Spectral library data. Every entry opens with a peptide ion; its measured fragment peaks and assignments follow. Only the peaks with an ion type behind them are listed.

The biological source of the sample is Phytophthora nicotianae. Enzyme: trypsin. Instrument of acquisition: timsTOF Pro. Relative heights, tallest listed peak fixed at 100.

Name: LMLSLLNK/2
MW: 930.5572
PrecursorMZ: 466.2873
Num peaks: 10
217.139 3 a_2
261.159 3 y_2
374.243 9 y_3
445.250 3 b_4
487.327 10 y_4
574.358 34 y_5
669.431 5 y_6-H2O
687.443 100 y_6
800.470 4 y_7-H2O
818.484 51 y_7
Reliability: 99%

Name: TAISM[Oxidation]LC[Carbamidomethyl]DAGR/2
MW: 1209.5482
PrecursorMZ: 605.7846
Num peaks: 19
258.182 5 a_3
268.161 2 b_3-H2O
286.176 3 b_3
303.179 3 y_3
461.246 2 int. ISM[Oxidation]L
463.203 8 y_8(2+)
502.237 5 b_5-H2O
573.782 4 parent-CH4SO(2+)
578.237 29 y_5
597.273 18 parent-NH3(2+)
691.325 24 y_6
774.356 6 y_7-CH4SO
838.368 13 y_7
861.394 14 y_8-CH4SO
908.371 6 b_8
925.388 100 y_8
1020.457 2 y_9-H2O
1038.479 37 y_9
1210.568 75 parent
Reliability: 99%